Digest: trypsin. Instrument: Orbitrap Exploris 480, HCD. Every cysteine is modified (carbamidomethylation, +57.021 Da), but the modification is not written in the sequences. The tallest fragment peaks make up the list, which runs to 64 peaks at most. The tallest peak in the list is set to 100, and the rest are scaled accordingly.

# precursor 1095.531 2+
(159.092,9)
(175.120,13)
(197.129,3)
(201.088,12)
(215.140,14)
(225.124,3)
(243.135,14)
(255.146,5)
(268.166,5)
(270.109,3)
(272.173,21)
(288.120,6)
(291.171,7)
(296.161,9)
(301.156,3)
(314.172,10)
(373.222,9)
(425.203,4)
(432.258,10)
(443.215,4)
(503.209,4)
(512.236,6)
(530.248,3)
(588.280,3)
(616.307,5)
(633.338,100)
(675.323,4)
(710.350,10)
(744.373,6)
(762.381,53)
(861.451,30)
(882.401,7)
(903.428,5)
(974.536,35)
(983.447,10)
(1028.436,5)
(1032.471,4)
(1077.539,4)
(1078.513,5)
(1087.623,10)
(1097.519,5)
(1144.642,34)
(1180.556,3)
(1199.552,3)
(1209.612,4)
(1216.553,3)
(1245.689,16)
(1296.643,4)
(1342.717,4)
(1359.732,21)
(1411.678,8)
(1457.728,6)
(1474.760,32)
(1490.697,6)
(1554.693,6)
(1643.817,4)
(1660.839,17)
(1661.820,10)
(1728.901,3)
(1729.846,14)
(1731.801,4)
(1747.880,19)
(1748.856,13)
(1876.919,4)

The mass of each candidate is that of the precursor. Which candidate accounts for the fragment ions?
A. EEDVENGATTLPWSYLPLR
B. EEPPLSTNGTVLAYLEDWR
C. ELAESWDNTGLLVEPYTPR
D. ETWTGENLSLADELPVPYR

Option: C; peptide: ELAESWDNTGLLVEPYTPR.

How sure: 90%
Ions assigned: [(159.092, "immonium W"), (175.120, "y1"), (201.088, "int AE"), (215.140, "a2"), (225.124, "b2-H2O"), (243.135, "b2"), (255.146, "y2-NH3"), (270.109, "int AES-H2O"), (272.173, "y2"), (288.120, "int AES"), (296.161, "b3-H2O"), (314.172, "b3"), (373.222, "y3"), (425.203, "b4-H2O"), (443.215, "b4"), (512.236, "b5-H2O"), (530.248, "b5"), (616.307, "y5-NH3"), (633.338, "y5"), (744.373, "y6-H2O"), (762.381, "y6"), (861.451, "y7"), (974.536, "y8"), (1028.436, "b9-H2O"), (1087.623, "y9"), (1144.642, "y10"), (1216.553, "b11"), (1245.689, "y11"), (1342.717, "y12-NH3"), (1359.732, "y12"), (1411.678, "b13-NH3"), (1457.728, "y13-NH3"), (1474.760, "y13"), (1643.817, "y14-NH3"), (1660.839, "y14"), (1747.880, "y15"), (1876.919, "y16")]